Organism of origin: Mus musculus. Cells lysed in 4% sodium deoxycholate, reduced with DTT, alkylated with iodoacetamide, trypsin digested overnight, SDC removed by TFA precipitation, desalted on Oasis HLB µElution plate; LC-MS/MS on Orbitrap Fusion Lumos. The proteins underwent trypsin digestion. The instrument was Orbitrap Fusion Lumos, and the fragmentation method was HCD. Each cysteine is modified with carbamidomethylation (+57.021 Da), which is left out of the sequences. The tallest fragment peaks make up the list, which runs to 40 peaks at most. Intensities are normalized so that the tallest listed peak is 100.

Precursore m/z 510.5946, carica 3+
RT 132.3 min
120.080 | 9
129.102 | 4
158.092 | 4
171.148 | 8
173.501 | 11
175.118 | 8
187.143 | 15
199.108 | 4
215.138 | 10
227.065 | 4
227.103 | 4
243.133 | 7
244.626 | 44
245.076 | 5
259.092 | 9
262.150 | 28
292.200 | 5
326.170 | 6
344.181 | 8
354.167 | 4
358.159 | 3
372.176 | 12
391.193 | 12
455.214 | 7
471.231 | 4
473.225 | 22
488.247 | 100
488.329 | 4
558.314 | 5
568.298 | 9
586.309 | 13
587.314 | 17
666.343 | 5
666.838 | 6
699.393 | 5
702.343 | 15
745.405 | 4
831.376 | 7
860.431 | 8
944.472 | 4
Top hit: TLEEILEDVPESR
Certainty: 0.99
Mods: none
Monoisotopic mass: 1528.7621 Da
Precursor mass error: -0.1 ppm
Backbone bonds with an ion: 11 of 12
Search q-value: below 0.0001
Protein match: Stimulator of interferon genes protein (Sting1, Q3TBT3)
Species: Mus musculus
Neutral mass: 1528.762 Da
Peaks accounted for:
120.080 | 9 unassigned
129.102 | 4 unassigned
158.092 | 4 y1-NH3
171.148 | 8 unassigned
173.501 | 11 unassigned
175.118 | 8 y1
187.143 | 15 a2
199.108 | 4 internal PE-CO
215.138 | 10 b2
227.065 | 4 internal ED-H2O
227.103 | 4 internal PE
243.133 | 7 internal LE
244.626 | 44 y4²⁺
245.076 | 5 internal ED
259.092 | 9 internal EE
262.150 | 28 y2
292.200 | 5 unassigned
326.170 | 6 b3-H2O
344.181 | 8 b3
354.167 | 4 internal LEE-H2O
358.159 | 3 internal LED
372.176 | 12 internal LEE
391.193 | 12 y3
455.214 | 7 b4-H2O
471.231 | 4 unassigned
473.225 | 22 b4
488.247 | 100 y4
488.329 | 4 unassigned
558.314 | 5 a5
568.298 | 9 b5-H2O
586.309 | 13 b5
587.314 | 17 y5
666.343 | 5 unassigned
666.838 | 6 unassigned
699.393 | 5 b6
702.343 | 15 y6
745.405 | 4 unassigned
831.376 | 7 y7
860.431 | 8 unassigned
944.472 | 4 y8